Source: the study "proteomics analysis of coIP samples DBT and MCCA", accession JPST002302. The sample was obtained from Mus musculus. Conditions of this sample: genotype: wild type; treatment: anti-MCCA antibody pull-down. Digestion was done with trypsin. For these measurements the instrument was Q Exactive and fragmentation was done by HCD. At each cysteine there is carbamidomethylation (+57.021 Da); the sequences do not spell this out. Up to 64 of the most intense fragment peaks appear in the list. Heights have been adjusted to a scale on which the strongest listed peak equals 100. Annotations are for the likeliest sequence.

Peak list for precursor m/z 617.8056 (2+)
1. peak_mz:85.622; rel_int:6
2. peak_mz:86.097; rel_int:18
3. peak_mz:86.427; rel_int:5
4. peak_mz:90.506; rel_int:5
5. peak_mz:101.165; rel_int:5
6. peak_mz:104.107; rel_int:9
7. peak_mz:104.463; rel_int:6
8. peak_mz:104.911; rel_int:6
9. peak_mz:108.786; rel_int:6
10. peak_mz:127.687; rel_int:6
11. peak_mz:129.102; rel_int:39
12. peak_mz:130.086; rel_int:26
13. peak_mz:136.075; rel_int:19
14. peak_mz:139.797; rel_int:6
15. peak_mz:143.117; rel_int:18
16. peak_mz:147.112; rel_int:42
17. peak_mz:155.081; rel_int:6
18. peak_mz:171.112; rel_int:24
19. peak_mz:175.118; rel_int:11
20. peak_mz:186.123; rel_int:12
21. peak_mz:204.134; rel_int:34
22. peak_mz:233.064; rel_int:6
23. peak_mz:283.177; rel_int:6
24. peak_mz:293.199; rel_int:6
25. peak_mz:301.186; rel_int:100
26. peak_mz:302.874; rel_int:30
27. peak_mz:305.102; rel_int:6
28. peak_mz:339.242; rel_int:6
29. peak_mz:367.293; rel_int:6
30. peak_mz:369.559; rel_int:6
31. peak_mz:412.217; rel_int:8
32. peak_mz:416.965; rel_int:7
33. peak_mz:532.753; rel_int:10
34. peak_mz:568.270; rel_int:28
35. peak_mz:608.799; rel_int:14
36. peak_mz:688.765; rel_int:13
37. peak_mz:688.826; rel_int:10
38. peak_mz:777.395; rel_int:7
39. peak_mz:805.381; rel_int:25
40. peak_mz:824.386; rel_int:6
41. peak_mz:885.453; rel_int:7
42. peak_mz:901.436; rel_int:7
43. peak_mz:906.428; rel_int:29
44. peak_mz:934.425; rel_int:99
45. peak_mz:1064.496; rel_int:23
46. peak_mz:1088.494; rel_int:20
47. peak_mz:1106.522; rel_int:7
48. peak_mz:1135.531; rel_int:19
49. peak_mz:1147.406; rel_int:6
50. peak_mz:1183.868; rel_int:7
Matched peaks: y1-H2O+ 129.102 | y1-NH3+ 130.086 | immonium Y 136.075 | a2+ 143.117 | y1+ 147.112 | int PG 155.081 | b2+ 171.112 | y2-H2O+ 186.123 | y2+ 204.134 | y3-H2O+ 283.177 | y3+ 301.186 | y4-H2O+ 412.217 | y9++ 532.753 | y10++ 568.270 | precursor-H2O++ 608.799 | b7+ 805.381 | y8+ 901.436 | a8+ 906.428 | b8+ 934.425 | y9+ 1064.496 | b10+ 1088.494 | y10+ 1135.531
Proposed sequence: VAYERGEEPGK 0.99
Calculated mass: 1233.5990 Da
Mass error: -1.9 ppm
Bond coverage: 7 of 10
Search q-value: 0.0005
Protein match: ATP-dependent RNA helicase A (Dhx9, O70133)
Taxon: Mus musculus
Measured neutral mass: 1233.597 Da
Residues the ladder does not order: E4-E7